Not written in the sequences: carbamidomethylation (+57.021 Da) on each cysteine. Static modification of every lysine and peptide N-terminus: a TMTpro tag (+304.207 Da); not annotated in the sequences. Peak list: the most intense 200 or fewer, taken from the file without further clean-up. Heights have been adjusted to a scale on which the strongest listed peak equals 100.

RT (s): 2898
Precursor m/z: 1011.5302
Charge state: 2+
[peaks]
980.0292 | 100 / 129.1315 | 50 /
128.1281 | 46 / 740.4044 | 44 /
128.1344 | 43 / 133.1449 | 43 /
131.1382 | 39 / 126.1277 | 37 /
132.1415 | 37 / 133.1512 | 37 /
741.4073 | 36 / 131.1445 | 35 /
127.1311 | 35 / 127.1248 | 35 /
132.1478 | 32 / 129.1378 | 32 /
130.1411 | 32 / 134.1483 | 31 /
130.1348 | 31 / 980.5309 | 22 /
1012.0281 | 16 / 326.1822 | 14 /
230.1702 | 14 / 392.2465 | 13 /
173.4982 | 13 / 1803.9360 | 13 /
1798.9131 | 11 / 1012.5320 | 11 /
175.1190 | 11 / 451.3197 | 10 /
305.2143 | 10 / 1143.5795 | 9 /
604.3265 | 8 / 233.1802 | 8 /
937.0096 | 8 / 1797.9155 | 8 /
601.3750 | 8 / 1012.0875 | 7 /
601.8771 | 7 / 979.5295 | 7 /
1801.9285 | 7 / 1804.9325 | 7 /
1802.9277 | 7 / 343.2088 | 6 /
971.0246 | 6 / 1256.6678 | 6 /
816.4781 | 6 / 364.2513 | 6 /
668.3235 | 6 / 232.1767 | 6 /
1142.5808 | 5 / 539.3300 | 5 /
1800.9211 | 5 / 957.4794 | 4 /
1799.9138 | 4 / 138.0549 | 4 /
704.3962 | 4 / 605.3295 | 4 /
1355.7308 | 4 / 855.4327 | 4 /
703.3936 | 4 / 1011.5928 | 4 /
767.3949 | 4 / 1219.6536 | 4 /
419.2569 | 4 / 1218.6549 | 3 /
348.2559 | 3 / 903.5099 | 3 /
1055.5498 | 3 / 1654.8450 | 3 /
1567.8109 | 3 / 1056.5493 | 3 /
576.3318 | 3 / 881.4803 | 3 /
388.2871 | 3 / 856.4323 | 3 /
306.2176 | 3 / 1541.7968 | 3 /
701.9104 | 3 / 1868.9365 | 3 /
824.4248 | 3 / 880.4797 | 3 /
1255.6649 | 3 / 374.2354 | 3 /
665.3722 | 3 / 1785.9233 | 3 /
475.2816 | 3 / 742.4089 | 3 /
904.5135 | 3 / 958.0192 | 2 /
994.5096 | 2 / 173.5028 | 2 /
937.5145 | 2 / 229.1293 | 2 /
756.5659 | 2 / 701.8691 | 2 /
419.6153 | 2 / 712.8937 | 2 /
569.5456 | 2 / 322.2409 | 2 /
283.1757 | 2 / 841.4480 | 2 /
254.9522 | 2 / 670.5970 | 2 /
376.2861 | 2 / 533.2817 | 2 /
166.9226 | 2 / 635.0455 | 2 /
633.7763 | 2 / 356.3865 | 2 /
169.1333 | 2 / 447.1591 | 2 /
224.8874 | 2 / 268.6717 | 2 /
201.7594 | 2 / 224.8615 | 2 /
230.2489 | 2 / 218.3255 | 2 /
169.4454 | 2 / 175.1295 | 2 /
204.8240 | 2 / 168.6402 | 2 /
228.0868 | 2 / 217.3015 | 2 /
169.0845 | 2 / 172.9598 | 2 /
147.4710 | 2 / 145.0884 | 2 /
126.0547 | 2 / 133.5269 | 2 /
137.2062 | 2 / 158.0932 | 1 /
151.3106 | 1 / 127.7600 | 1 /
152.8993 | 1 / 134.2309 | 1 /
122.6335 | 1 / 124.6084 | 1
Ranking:
  SM(+15.99)EVLSVTDGGSPVPAR (almost certain)
Modified residues: oxidation on M2
Formula: C79[13C]7H145N21[15N]2O30S
Intensity explained: 65%
Protein: Serine/threonine-protein kinase BRSK2 (Brsk2, D3ZML2)
Measured neutral mass: 2021.046 Da
Stretches of unproven order: M2-E3, V7-T8, G10-S12, P13-V14, P15-A16
Identified fragments:
175.1190	y1
343.2088	y3
539.3300	y5
740.4044	y8
855.4327	y9
1055.5498	y11
1142.5808	y12
1255.6649	y13
392.2465	b1
668.3235	b3
767.3949	b4
880.4797	b5
158.0932	y1-NH3
229.1293	y2-NH3
326.1822	y3-NH3
665.3722	y7-H2O
475.2816	b2-CH4SO
604.3265	b3-CH4SO
703.3936	b4-CH4SO
816.4781	b5-CH4SO
903.5099	b6-CH4SO
1218.6549	b9-CH4SO
364.2513	a1
979.5295	prec-CH4SO++
305.2143	whole tag
126.1277	tag reporter
127.1248	tag reporter
127.1311	tag reporter
128.1281	tag reporter
128.1344	tag reporter
129.1315	tag reporter
129.1378	tag reporter
130.1348	tag reporter
130.1411	tag reporter
131.1382	tag reporter
131.1445	tag reporter
132.1415	tag reporter
132.1478	tag reporter
133.1449	tag reporter
133.1512	tag reporter
134.1483	tag reporter
306.2176	whole tag isotope
605.3295	b3-CH4SO isotope
741.4073	y8 isotope
742.4089	y8 2nd isotope
856.4323	y9 isotope
881.4803	b5 isotope
904.5135	b6-CH4SO isotope
1056.5493	y11 isotope
1219.6536	b9-CH4SO isotope

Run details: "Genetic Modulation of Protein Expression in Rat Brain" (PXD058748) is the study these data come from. Source organism: Rattus norvegicus. The peptides result from digestion with trypsin. The instrument in this experiment was Orbitrap Fusion; ions were fragmented by HCD.